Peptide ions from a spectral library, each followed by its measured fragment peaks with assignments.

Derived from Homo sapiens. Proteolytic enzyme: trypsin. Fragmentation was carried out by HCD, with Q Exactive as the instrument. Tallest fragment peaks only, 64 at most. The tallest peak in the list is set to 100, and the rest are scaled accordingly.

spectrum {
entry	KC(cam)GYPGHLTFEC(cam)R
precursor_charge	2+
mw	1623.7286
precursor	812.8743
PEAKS
190.065 (2) (internal C(cam)G-28)
195.088 (4) (internal GH)
202.123 (3)
204.087 (3)
218.060 (17) (internal C(cam)G)
219.150 (3)
223.156 (2) (internal HL-28)
247.144 (8)
251.151 (3) (internal HL)
254.097 (3)
264.147 (3)
271.122 (3) (b2-18)
272.106 (5) (b2-17)
289.134 (6) (b2)
292.141 (14) (internal PGH)
308.172 (2) (internal GHL)
318.124 (5) (y2-17)
335.150 (22) (y2)
336.164 (2)
347.118 (2)
353.128 (8)
366.215 (5)
377.231 (4)
381.123 (20) (internal C(cam)GY)
405.227 (7) (internal PGHL)
407.176 (3)
418.209 (2)
464.195 (8) (y3)
481.222 (9) (a4)
481.732 (4) (y7^2)
488.264 (5)
492.193 (2) (b4-17)
506.277 (4) (internal PGHLT)
509.220 (6) (b4)
558.769 (8) (y9^2)
611.262 (9) (y4)
635.321 (3)
683.268 (3)
684.268 (8)
712.310 (22) (y5)
748.821 (2) (y12^2)
782.386 (3)
800.355 (2) (b7)
804.367 (2) (p-17^2)
825.395 (20) (y6)
942.411 (3)
945.420 (3) (y7-17)
959.445 (3)
962.459 (11) (y7)
1019.481 (12) (y8)
1020.468 (7)
1025.526 (2)
1056.501 (2)
1072.501 (3)
1073.482 (2)
1086.835 (2)
1098.513 (4) (y9-18)
1099.500 (11) (y9-17)
1116.529 (100) (y9)
1196.652 (4)
1238.639 (2)
1279.587 (7) (y10)
1336.611 (20) (y11)
1496.642 (11) (y12)
}
P(correct): 0.99

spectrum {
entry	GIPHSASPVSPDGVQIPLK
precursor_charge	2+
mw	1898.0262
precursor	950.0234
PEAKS
183.150 (23)
207.124 (26)
211.144 (17)
213.087 (7)
225.098 (8)
226.120 (6)
235.119 (100)
260.198 (14) (y2)
263.151 (6)
270.109 (13) (internal PDG)
284.162 (8) (internal SPV)
285.157 (6) (internal GVQ)
304.140 (7) (internal PHS-18)
306.121 (8)
322.151 (11) (internal PHS)
341.184 (11)
357.250 (76) (y3)
365.158 (6)
369.179 (11) (internal PDGV)
375.179 (9)
393.192 (5) (internal PHSA)
405.227 (6) (b4)
456.211 (10)
462.211 (15)
470.335 (14) (y4)
480.221 (18) (internal PHSAS)
492.259 (8) (b5)
497.237 (21) (internal PDGVQ)
582.325 (7)
584.271 (17)
598.393 (8) (y5)
610.319 (15) (internal PDGVQI)
622.332 (5) (a7)
632.316 (7) (b7-18)
650.328 (12) (b7)
652.333 (9)
676.347 (8)
697.352 (8)
745.364 (7)
754.488 (14) (y7)
763.375 (10)
780.385 (18)
846.445 (6) (b9)
865.479 (9)
893.475 (15)
915.468 (6) (b10-18)
933.482 (13) (b10)
966.569 (12) (y9)
975.464 (7)
980.502 (8)
1032.476 (6)
1053.595 (11) (y10)
1131.544 (9)
1145.555 (6) (b12)
1249.717 (24) (y12)
1251.713 (6)
1259.609 (10)
1301.651 (6) (b14)
1336.750 (6) (y13)
1337.768 (6)
1372.677 (6)
1373.693 (8)
1408.795 (6)
1494.816 (15) (y15)
}
P(correct): 0.98

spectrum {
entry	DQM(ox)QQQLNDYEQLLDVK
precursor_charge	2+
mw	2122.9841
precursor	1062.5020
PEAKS
195.076 (15)
212.103 (28)
227.066 (21) (b2-17)
229.117 (14) (internal LD)
239.114 (15)
240.098 (46)
244.093 (94) (b2)
246.181 (100) (y2)
257.124 (23) (internal QQ)
258.111 (15)
259.074 (20)
276.101 (64) (internal QM(ox))
299.136 (13)
327.130 (31) (b3-64)
340.159 (14)
342.202 (19) (internal LLD)
351.129 (14)
353.182 (22)
355.162 (13)
356.091 (13)
361.208 (67) (y3)
368.156 (32)
373.117 (27) (b3-18)
387.134 (19)
391.128 (69) (b3)
393.140 (22) (internal NDY)
404.160 (35) (internal QM(ox)Q)
408.151 (31)
421.176 (23)
454.193 (21)
455.189 (15) (b4-64)
470.262 (14) (internal QLLD)
474.293 (67) (y4)
484.148 (13)
485.244 (14)
493.225 (19)
515.189 (14)
519.187 (27) (b4)
522.184 (18) (internal NDYE)
532.223 (15) (internal QM(ox)QQ)
536.203 (18)
582.254 (21)
583.246 (19) (b5-64)
587.376 (45) (y5)
617.254 (15)
647.245 (21) (b5)
649.282 (16)
650.235 (19)
698.416 (18)
715.437 (27) (y6)
745.314 (15)
746.304 (25)
762.368 (15)
763.326 (33)
844.478 (27) (y7)
851.442 (13)
874.360 (16)
1007.544 (27) (y8)
1122.570 (23) (y9)
1236.611 (47) (y10)
1349.698 (35) (y11)
1460.735 (23) (y12-17)
1477.750 (13) (y12)
1588.781 (15) (y13-17)
}
P(correct): 0.99